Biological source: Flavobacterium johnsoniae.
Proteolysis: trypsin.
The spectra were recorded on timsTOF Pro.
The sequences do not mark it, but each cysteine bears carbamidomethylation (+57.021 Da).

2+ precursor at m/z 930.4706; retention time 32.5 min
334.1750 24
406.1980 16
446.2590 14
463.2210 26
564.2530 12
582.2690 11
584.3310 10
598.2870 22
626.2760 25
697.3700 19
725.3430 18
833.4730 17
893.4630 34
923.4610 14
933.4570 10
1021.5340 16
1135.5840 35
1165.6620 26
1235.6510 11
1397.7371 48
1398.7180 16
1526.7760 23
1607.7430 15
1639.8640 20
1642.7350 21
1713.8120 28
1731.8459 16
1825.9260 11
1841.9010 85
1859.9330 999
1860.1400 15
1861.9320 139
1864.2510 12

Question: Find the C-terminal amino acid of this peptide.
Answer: Residue: lysine (K).

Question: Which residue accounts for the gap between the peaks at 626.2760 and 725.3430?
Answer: The gap is 99.0670, which matches valine (V), residue mass 99.0684.

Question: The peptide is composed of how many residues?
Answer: Residues: 16.

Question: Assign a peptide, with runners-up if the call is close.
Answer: GYLEYVNTSHIHDLAK
Probability: 99%

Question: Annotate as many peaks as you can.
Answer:
1859.9330: p
1397.7371: y12
1135.5840: y10
1713.8120: b15
463.2210: b4
626.2760: b5
334.1750: b3
1526.7760: y13
598.2870: a5
1639.8640: y14
725.3430: b6
833.4730: y7
1021.5340: y9
446.2590: y4